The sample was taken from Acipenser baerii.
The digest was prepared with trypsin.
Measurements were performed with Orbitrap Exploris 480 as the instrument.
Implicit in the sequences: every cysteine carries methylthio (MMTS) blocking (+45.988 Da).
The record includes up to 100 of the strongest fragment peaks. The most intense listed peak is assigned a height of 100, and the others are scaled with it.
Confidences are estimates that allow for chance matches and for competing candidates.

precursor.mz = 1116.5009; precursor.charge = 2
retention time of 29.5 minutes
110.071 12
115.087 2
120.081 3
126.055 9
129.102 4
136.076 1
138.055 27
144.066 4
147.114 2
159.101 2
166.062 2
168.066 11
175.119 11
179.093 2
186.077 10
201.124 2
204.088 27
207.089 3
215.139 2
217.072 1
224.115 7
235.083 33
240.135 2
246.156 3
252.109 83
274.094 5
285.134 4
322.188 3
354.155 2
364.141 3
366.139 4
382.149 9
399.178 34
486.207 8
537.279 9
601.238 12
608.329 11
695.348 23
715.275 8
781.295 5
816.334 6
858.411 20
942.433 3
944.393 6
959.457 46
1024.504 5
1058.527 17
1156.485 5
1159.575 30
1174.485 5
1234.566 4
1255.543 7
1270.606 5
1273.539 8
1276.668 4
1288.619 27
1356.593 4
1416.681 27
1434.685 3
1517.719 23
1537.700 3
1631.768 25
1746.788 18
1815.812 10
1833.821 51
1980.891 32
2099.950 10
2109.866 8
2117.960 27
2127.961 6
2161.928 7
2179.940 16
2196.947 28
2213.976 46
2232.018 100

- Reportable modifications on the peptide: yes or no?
  Nope.

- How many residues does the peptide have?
  19 residues in total.

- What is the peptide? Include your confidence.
  * NHFSDNTQETVTYSASQFR 0.99

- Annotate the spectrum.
  110.071,immonium H
120.081,immonium F
136.076,immonium Y
175.119,y1+
201.124,int. TV
224.115,a2+
235.083,b2-NH3+
252.109,b2+
285.134,int. HF
322.188,y2+
382.149,b3-NH3+
399.178,b3+
486.207,b4+
537.279,y4+
601.238,b5+
695.348,y6+
715.275,b6+
816.334,b7+
858.411,y7+
942.433,y8-NH3+
944.393,b8+
959.457,y8+
1058.527,y9+
1159.575,y10+
1174.485,b10+
1255.543,b11-H2O+
1270.606,y11-H2O+
1273.539,b11+
1288.619,y11+
1356.593,b12-H2O+
1416.681,y12+
1517.719,y13+
1631.768,y14+
1746.788,y15+
1815.812,y16-H2O+
1833.821,y16+
1980.891,y17+
2099.950,y18-H2O+
2117.960,y18+